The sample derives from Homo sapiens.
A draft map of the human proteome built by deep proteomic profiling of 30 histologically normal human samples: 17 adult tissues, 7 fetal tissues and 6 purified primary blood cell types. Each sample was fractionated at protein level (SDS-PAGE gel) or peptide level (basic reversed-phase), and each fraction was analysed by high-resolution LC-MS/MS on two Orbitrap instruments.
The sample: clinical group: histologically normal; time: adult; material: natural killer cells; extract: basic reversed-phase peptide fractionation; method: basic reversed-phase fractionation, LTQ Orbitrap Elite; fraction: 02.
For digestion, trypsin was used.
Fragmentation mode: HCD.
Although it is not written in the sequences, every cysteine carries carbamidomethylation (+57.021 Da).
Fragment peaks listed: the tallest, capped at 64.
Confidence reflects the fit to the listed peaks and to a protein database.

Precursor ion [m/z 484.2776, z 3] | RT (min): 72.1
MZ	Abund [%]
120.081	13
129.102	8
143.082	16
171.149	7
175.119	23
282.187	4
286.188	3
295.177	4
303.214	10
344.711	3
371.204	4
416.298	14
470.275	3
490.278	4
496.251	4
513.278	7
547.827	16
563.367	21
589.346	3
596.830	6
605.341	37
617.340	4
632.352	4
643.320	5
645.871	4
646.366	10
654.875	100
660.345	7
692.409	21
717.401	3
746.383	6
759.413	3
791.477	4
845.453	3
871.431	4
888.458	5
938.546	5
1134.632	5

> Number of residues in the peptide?
A total of 11 residues.

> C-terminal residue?
Arginine, written R.

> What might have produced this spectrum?
- [+43.0058]-VVDRFVEFLKR | 99%

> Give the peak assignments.
120.08 = immonium F, 143.08 = b1, 175.12 = y1, 282.19 = y4(2+), 286.19 = y2-17, 303.21 = y2, 371.20 = b6-18(2+), 416.30 = y3, 496.25 = b4-17, 513.28 = b4, 547.83 = y8(2+), 563.37 = y4, 596.83 = y9-17(2+), 605.34 = y9(2+), 632.35 = a5, 643.32 = b5-17, 645.87 = y10-18(2+), 646.37 = y10-17(2+), 654.88 = y10(2+), 660.35 = b5, 692.41 = y5, 759.41 = b6, 791.48 = y6, 871.43 = b7-17, 888.46 = b7, 938.55 = y7

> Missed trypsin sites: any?
Uncut after R4 and K10; total 2.